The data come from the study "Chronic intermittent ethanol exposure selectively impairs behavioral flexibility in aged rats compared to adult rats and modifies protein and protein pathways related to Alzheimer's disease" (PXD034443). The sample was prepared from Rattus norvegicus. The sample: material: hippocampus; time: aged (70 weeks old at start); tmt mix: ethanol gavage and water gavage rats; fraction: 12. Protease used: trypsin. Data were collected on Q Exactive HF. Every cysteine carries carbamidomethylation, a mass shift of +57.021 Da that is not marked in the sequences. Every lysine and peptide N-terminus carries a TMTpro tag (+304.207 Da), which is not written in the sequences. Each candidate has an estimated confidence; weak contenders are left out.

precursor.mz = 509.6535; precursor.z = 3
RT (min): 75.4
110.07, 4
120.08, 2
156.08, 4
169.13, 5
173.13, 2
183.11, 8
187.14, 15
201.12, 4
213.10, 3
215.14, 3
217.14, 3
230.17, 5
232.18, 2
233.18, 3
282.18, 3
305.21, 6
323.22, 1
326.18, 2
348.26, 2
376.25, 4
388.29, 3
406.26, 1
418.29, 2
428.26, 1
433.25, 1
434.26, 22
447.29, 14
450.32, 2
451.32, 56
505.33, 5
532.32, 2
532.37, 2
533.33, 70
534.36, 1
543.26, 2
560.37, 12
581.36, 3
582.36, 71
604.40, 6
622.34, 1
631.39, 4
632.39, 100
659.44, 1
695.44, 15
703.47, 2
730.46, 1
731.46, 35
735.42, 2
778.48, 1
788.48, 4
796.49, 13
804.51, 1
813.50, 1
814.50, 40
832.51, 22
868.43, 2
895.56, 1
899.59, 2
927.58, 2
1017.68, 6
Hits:
* EVVVTLMK - very high
Modifications: only the fixed ones; Calculated mass: 1525.9399 Da; Backbone bonds with an ion: 7 of 7; Protein's organism: Rattus norvegicus
Interpreted peaks:
110.07, 4 [unknown]
120.08, 2 [unknown]
156.08, 4 [unknown]
169.13, 5 [unknown]
173.13, 2 [internal VT-CO]
183.11, 8 [internal VT-H2O]
187.14, 15 [internal TL-CO]
201.12, 4 [internal VT]
213.10, 3 [unknown]
215.14, 3 [internal TL]
217.14, 3 [unknown]
230.17, 5 [unknown]
232.18, 2 [unknown]
233.18, 3 [unknown]
282.18, 3 [unknown]
305.21, 6 [cleaved tag]
323.22, 1 [unknown]
326.18, 2 [unknown]
348.26, 2 [unknown]
376.25, 4 [unknown]
388.29, 3 [unknown]
406.26, 1 [a1]
418.29, 2 [unknown]
428.26, 1 [unknown]
433.25, 1 [unknown]
434.26, 22 [b1]
447.29, 14 [unknown]
450.32, 2 [unknown]
451.32, 56 [y1]
505.33, 5 [a2]
532.32, 2 [unknown]
532.37, 2 [unknown]
533.33, 70 [b2]
534.36, 1 [unknown]
543.26, 2 [unknown]
560.37, 12 [unknown]
581.36, 3 [unknown]
582.36, 71 [y2]
604.40, 6 [a3]
622.34, 1 [unknown]
631.39, 4 [unknown]
632.39, 100 [b3]
659.44, 1 [unknown]
695.44, 15 [y3]
703.47, 2 [a4]
730.46, 1 [unknown]
731.46, 35 [b4]
735.42, 2 [unknown]
778.48, 1 [y4-H2O]
788.48, 4 [unknown]
796.49, 13 [y4]
804.51, 1 [a5]
813.50, 1 [unknown]
814.50, 40 [b5-H2O]
832.51, 22 [b5]
868.43, 2 [unknown]
895.56, 1 [y5]
899.59, 2 [unknown]
927.58, 2 [b6-H2O]
1017.68, 6 [unknown]